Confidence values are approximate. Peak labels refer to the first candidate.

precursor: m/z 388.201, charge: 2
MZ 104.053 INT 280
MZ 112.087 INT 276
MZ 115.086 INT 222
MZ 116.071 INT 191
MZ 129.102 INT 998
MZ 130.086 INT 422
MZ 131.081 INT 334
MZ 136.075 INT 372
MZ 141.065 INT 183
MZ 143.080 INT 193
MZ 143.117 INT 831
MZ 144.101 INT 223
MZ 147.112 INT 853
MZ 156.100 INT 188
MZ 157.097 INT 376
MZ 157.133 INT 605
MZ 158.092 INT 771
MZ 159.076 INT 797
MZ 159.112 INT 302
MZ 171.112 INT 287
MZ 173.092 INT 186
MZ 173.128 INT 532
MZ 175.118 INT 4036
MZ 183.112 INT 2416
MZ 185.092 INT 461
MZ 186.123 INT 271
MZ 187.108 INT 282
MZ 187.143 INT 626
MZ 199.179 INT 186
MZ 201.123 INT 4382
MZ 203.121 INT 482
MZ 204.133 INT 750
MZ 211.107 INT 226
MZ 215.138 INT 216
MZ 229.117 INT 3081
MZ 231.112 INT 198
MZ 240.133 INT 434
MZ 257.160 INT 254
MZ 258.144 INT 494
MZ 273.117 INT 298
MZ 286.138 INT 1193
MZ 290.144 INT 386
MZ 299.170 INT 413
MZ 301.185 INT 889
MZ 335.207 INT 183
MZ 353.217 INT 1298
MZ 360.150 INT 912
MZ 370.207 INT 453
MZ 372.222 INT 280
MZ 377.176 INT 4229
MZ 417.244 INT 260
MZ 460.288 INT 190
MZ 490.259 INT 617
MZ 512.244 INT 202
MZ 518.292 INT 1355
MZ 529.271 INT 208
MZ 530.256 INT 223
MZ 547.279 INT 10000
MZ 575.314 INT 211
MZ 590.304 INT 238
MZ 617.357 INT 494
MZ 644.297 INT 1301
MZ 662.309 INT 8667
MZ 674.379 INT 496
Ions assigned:
imm R-NH3: 112.087
internal-GI-CO: 143.117
y1-NH3: 158.092
internal-GI: 171.112
y1: 175.118
a2: 201.123
b2-H2O: 211.107
b2: 229.117
a3: 258.144
y2-NH3: 273.117
b3: 286.138
y2: 290.144
y3-NH3: 360.150
y3: 377.176
y4: 490.259
y5-H2O: 529.271
y5-NH3: 530.256
y5: 547.279
y6-H2O: 644.297
y6: 662.309
First choice: LDGISDR
Confidence: medium, 80%
Not ruled out: LDGLSDR (very low, 20%)
The sequence fits with Ile and with Leu.

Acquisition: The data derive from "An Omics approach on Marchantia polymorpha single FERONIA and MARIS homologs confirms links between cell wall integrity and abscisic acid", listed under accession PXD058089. The sample was obtained from Marchantia polymorpha. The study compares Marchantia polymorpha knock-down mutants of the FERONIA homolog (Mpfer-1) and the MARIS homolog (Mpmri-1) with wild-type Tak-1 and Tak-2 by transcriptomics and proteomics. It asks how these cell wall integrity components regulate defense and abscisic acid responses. Conditions of this sample: run type: fraction series; material: thallus with rhizoids; pooled conditions: Tak-1, Tak-2, Mpfer-1, Mpmri-1; extract: strong cation exchange fractionation; fraction: SCX fraction 5. The peptides result from digestion with trypsin. The instrument in this experiment was Q Exactive Plus; ions were fragmented by HCD.